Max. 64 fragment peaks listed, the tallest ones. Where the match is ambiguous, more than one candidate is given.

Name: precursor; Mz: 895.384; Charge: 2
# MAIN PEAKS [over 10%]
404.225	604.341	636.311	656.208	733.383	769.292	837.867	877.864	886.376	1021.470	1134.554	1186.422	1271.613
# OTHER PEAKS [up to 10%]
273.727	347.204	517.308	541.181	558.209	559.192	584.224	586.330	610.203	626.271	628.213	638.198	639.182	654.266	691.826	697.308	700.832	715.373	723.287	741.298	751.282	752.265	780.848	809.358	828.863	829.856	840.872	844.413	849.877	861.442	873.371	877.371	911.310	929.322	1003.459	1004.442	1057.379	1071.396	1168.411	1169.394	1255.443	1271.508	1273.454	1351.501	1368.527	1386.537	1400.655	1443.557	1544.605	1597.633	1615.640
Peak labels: y3 = 347.204, y4 = 404.225, y5 = 517.308, y6-H2O = 586.330, y6 = 604.341, a6 = 628.213, y11^2 = 636.311, b6-H2O = 638.198, b6-NH3 = 639.182, b6 = 656.208, y12-H2O^2 = 691.826, y12^2 = 700.832, y7-H2O = 715.373, y7 = 733.383, a7 = 741.298, b7-H2O = 751.282, b7-NH3 = 752.265, b7 = 769.292, y13^2 = 780.848, y14^2 = 809.358, y15-H2O^2 = 828.863, y15^2 = 837.867, y8-NH3 = 844.413, y8 = 861.442, precursor-H2O^2 = 886.376, b8-H2O = 911.310, b8 = 929.322, y9-H2O = 1003.459, y9-NH3 = 1004.442, y9 = 1021.470, b9 = 1057.379, y10 = 1134.554, b10-H2O = 1168.411, b10-NH3 = 1169.394, b10 = 1186.422, b11-H2O = 1255.443, y11 = 1271.613, b11 = 1273.454, b12-H2O = 1368.527, b12 = 1386.537, y12 = 1400.655, b13 = 1443.557, b14 = 1544.605, b15-H2O = 1597.633, b15 = 1615.640
Ranked matches:
1. N[Deamidated]GGC[Carbamidomethyl]EHIC[Carbamidomethyl]QESLGTAR (0.99)
Explained intensity: 89%
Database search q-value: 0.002
Source protein: Pro-epidermal growth factor (Egf, P01132)
Residues: 755-770
Taxon: Mus musculus
Precursor neutral mass: 1788.753 Da

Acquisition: Organism: Mus musculus. The sample: genotype: humanized sickle cell disease (Townes); material: urinary exosomes. Digestion: trypsin. MS instrument: LTQ Orbitrap | fragmentation: CID.